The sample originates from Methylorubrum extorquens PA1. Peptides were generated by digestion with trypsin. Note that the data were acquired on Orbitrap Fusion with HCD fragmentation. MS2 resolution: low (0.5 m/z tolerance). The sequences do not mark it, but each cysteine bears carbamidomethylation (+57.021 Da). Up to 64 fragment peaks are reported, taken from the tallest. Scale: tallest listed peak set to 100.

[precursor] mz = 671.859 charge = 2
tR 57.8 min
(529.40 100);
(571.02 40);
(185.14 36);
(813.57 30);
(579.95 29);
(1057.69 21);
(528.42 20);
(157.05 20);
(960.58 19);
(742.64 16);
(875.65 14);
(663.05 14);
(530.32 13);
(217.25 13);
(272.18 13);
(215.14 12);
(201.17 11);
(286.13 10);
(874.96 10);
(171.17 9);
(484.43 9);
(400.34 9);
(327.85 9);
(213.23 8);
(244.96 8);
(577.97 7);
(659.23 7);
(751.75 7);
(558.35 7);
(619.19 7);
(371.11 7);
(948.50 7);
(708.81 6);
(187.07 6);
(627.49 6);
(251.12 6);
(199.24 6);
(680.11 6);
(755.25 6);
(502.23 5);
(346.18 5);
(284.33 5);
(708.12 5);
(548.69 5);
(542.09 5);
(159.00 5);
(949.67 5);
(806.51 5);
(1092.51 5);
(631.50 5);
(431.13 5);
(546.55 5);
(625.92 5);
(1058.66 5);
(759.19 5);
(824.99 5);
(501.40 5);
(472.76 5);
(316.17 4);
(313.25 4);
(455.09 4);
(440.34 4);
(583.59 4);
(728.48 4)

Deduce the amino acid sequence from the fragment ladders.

The precursor is at m/z 671.859, its charge is 2+, and its neutral mass is 1341.703 Da.

y series, read from the C-terminus, beginning at water plus a proton (19.018):
y2 272.18: +253.16 = a gap consistent with P + R
y3 400.34: +128.16 = K/Q
y4 528.42: +128.08 = K/Q
y5 627.49: +99.07 = V
y6 742.64: +115.15 = D
y7 813.57: +70.93 = A
y8 960.58: +147.01 = F
y9 1057.69: +97.11 = P
The gap from the last y ion to the whole peptide (MH+) is 285.02, which corresponds to a gap consistent with E + R, or V + W

The b ions, taken from the N-terminus, build up from a proton (1.007):
b2 185.14: +184.13 = a gap consistent with A + L/I, or P + S
b3 286.13: +100.99 = T

Together the steps give (184.13 Da)TPFADV(K/Q)(K/Q)(253.16 Da), with each open stretch written as its mass.

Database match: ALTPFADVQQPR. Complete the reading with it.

AL accounts for the 184.13 gap (calc. 184.121).
PR accounts for the 253.16 gap (calc. 253.154).
The whole peptide comes to 1341.704 Da, against 1341.703 measured.

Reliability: very strong, 99%
Matched peaks: y9(2+) = 529.40 | y10-18(2+) = 571.02 | b2 = 185.14 | y7 = 813.57 | y10(2+) = 579.95 | y9 = 1057.69 | y4 = 528.42 | a2 or y1-18 = 157.05 | y8 = 960.58 | y6 = 742.64 | prec-18(2+) = 663.05 | y2 = 272.18 | b3 = 286.13 | y3 = 400.34 | y5 = 627.49 | y9 13C = 1058.66